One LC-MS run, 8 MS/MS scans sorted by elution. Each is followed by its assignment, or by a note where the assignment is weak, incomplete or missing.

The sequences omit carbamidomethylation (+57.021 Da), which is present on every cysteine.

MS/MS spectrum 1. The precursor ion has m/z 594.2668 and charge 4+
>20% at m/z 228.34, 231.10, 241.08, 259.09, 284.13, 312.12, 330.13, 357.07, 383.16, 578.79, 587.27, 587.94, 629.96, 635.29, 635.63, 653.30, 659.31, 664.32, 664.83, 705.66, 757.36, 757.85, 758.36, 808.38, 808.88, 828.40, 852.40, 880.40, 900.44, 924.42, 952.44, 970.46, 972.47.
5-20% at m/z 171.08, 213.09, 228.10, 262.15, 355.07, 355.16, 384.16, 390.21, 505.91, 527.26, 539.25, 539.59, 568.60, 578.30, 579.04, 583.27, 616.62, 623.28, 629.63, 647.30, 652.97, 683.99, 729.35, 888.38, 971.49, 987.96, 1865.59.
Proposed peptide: EEAAAGSGSTGEGDGKAAATEHSQR
Match confidence: 0.90
Modifications: none
Formula: C92H148N32O42
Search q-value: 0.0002
Taxon: Mus musculus
Residues the ladder does not order: A4-E12, G13-D14, G15-K16, T20-E21, S23-R25
Assigned peaks:
mz,ion
390.21,y3
527.26,y4
757.36,y6
828.40,y7
970.46,y9
578.30,y11++
664.32,y13++
259.09,b2
330.13,b3
241.08,b2-H2O
312.12,b3-H2O
383.16,b4-H2O
231.10,a2

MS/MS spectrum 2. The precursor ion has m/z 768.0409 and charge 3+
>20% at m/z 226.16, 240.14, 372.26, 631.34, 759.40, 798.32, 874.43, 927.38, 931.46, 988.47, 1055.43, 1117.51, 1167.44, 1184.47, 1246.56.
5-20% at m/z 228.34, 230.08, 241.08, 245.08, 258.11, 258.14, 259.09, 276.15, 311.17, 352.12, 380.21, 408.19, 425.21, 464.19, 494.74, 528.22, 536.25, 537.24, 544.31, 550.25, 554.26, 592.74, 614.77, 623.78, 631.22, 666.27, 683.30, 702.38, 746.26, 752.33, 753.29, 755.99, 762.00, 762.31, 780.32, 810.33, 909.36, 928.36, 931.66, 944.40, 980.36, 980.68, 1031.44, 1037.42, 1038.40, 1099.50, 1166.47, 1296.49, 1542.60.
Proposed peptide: VGVDLDESLKEEPSSQQEANK
Match confidence: 0.60
Alternatives: none of these (confidence 0.40)
Assigned peaks:
mz,ion
988.47,y9
494.74,y9++
1117.51,y10
1246.56,y11
623.78,y11++
1099.50,y10-H2O
550.25,y10-H2O++
614.77,y11-H2O++

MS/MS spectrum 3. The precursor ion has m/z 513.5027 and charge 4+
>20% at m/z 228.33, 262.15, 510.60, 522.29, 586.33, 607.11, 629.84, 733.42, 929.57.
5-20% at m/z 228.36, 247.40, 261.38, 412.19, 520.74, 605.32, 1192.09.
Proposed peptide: KM(ox)NDSNSSGAGGPVKITESR
Match confidence: 0.90
Modifications: oxidation on M2
Formula: C81H139N27O33S
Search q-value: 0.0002
Taxon: Mus musculus
Residues the ladder does not order: K1-S7, G9-A10, G11-V14, I16-E18, S19-R20
Assigned peaks:
mz,ion
262.15,y2
605.32,y5
733.42,y6
522.29,y10++
586.33,y12++
629.84,y13++

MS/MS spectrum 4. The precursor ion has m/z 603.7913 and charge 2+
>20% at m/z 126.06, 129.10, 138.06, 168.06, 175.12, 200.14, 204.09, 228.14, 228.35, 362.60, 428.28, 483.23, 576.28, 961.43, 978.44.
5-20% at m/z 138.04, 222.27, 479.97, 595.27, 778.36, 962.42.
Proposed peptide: no confident match

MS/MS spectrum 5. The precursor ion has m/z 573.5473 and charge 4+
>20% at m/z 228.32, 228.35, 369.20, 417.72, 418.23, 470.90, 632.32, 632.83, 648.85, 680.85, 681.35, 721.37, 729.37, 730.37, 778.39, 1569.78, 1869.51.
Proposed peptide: ALDDKPPPPPPPVGNRPSM(ox)HR
Match confidence: 0.60
Alternatives: none of these (confidence 0.40)
Assigned peaks:
mz,ion
632.32,y11++
680.85,y12++
729.37,y13++
369.20,b7++
417.72,b8++
648.85,y12-CH4SO++
681.35,b14-NH3++

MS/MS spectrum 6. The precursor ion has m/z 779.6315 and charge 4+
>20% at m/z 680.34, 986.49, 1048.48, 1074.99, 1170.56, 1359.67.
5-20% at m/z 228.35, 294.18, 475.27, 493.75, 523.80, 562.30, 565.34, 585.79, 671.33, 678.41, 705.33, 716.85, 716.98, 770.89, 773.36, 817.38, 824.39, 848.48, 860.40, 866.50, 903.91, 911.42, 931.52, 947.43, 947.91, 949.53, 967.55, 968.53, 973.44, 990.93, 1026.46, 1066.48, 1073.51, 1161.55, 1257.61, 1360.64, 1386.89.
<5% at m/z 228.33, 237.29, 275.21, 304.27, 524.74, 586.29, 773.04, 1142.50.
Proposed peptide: LPGPSLISTTPASSSSSNSSSPSPSDTSSHKK
Match confidence: 0.90
Modifications: none
Formula: C128H211N37O53
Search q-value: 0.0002
Taxon: Mus musculus
Residues the ladder does not order: L1-L6, S8-T9, N18-S20, P24-H30
Assigned peaks:
mz,ion
275.21,y2
986.49,y9
493.75,y9++
1073.51,y10
1170.56,y11
585.79,y11++
1257.61,y12
773.36,y15++
860.40,y17++
903.91,y18++
947.43,y19++
990.93,y20++
1026.46,y21++
1074.99,y22++
716.98,y22+++
565.34,b6
678.41,b7
866.50,b9
967.55,b10
1066.48,y22-NH3++
848.48,b9-H2O
949.53,b10-H2O

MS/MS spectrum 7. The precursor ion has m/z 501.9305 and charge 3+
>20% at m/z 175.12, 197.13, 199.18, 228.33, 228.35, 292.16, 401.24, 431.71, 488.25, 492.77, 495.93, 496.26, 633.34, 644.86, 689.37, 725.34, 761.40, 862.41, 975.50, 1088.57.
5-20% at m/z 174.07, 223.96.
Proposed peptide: QSSLILHGADFSTK
Match confidence: 0.90
Modifications: none
Formula: C66H106N18O22
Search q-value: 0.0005
Residues the ladder does not order: Q1-S2, S3-L4, G8-K14
Assigned peaks:
mz,ion
725.34,y7
862.41,y8
431.71,y8++
975.50,y9
488.25,y9++
1088.57,y10
644.86,y12++
495.93,parent-H2O+++
496.26,parent-NH3+++

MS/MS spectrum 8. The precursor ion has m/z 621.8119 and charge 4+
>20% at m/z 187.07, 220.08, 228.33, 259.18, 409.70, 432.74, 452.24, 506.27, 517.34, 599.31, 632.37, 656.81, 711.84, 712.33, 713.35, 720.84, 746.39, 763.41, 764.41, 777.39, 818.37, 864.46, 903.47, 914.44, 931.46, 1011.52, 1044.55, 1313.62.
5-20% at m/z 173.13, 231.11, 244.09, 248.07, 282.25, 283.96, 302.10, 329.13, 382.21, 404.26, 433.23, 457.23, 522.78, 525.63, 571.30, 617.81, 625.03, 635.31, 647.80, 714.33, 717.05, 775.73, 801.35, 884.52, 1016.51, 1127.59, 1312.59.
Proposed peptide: CSVIRDSLLQDGEFTMDLRTK
Match confidence: 0.99
Modifications: only the fixed ones
Formula: C104H174N30O36S2
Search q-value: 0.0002
Taxon: Mus musculus
Residues the ladder does not order: C1-S2, V3-S7, G12-E13, R19-K21
Assigned peaks:
mz,ion
404.26,y3
517.34,y4
259.18,y4++
632.37,y5
763.41,y6
382.21,y6++
864.46,y7
432.74,y7++
1011.52,y8
506.27,y8++
599.31,y10++
656.81,y11++
720.84,y12++
777.39,y13++
746.39,y19+++
248.07,b2
818.37,b7
409.70,b7++
931.46,b8
1044.55,b9
522.78,b9++
647.80,y11-H2O++
711.84,y12-H2O++
712.33,y12-NH3++
329.13,b3-H2O
714.33,b6-NH3
801.35,b7-NH3
914.44,b8-NH3
457.23,b8-H2O++
635.31,b11-H2O++
220.08,a2
903.47,a8
187.07,int. GE
244.09,int. QD
302.10,int. DGE

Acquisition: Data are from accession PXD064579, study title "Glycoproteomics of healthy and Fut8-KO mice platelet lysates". The sample is from Mus musculus. The study checks by N-glycoproteomics whether knocking out Fut8, the enzyme that adds core fucose, removes core fucosylation from mouse platelet proteins. Platelet lysates from healthy wild-type mice (n = 3) and Fut8 knockout mice (n = 3) were compared. Experimental condition: material: platelet lysate; extract: HILIC glycopeptide enrichment of tryptic peptides. Proteins were proteolysed with trypsin. Peptides were fragmented with HCD and the spectra were recorded on Orbitrap Exploris 480.